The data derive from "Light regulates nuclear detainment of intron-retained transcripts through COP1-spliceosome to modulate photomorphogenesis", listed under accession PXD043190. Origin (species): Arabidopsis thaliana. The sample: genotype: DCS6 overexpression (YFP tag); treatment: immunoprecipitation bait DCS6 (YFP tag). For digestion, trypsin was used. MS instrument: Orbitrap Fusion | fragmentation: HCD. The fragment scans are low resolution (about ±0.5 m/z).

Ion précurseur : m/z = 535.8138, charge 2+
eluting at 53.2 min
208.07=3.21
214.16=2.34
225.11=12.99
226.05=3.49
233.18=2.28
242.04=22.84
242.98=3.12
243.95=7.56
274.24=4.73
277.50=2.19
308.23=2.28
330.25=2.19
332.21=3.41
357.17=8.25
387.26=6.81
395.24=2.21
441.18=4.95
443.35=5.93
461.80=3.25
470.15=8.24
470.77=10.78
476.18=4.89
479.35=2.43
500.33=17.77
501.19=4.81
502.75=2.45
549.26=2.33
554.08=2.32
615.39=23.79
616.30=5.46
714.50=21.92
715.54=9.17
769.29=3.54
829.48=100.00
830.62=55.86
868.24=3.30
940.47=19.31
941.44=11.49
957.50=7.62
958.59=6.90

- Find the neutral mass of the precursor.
  It is 1069.613 Da, since (m/z − 1.00728) × 2 gives that value.

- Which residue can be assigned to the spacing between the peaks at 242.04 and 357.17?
  Delta = 115.13; match: aspartate (D) (residue mass 115.03).

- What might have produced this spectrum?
  - LQDVDLIVR, 99%

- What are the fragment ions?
    214.16 a2
  225.11 b2-NH3
  242.04 b2
  274.24 y2
  308.23 y5²⁺
  357.17 b3
  387.26 y3
  479.35 y8²⁺
  500.33 y4
  501.19 y4+i
  615.39 y5
  616.30 y5+i
  714.50 y6
  715.54 y6+i
  829.48 y7
  830.62 y7+i
  940.47 y8-NH3
  941.44 y8-NH3+i
  957.50 y8

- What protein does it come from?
  ATPase family AAA domain-containing protein At1g05910 (At1g05910, F4IAE9), residues 959 to 967; number of other genes with the same peptide: 3.